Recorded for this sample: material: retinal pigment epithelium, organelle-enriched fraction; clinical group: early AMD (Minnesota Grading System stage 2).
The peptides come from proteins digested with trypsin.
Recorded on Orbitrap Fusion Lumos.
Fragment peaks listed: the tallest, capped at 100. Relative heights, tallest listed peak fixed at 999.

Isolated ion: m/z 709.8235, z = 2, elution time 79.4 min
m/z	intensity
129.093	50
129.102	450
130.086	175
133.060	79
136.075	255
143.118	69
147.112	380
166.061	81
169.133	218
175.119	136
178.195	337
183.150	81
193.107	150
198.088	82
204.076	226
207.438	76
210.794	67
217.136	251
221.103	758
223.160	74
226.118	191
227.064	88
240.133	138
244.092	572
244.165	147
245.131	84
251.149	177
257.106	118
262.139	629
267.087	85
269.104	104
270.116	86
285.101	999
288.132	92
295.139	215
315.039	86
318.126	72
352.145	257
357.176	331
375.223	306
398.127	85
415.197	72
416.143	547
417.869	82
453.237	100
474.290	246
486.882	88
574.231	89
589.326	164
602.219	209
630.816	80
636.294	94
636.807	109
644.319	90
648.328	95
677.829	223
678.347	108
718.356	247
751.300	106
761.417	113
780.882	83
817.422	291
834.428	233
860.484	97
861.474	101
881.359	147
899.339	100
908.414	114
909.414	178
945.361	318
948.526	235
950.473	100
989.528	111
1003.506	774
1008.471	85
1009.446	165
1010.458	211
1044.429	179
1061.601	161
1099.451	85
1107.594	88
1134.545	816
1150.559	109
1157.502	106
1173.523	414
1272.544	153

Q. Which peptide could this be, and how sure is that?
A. M(ox)HMWVEDVLDK [almost certain]

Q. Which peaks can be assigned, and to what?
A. 147.112 [y1+], 262.139 [y2+], 375.223 [y3+], 474.290 [y4+], 589.326 [y5+], 718.356 [y6+], 817.422 [y7+], 1003.506 [y8+], 1134.545 [y9+], 285.101 [b2+], 416.143 [b3+], 602.219 [b4+], 945.361 [b7+], 1044.429 [b8+], 1157.502 [b9+], 1272.544 [b10+], 129.102 [y1-H2O+], 130.086 [y1-NH3+], 221.103 [b2-CH4SO+], 267.087 [b2-H2O+], 352.145 [b3-CH4SO+], 398.127 [b3-H2O+], 881.359 [b7-CH4SO+], 257.106 [a2+], 677.829 [prec-CH4SO++], 415.197 [internal WVE]

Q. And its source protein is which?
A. Prenylcysteine oxidase 1 (PCYOX1, Q9UHG3), residues 152 to 162.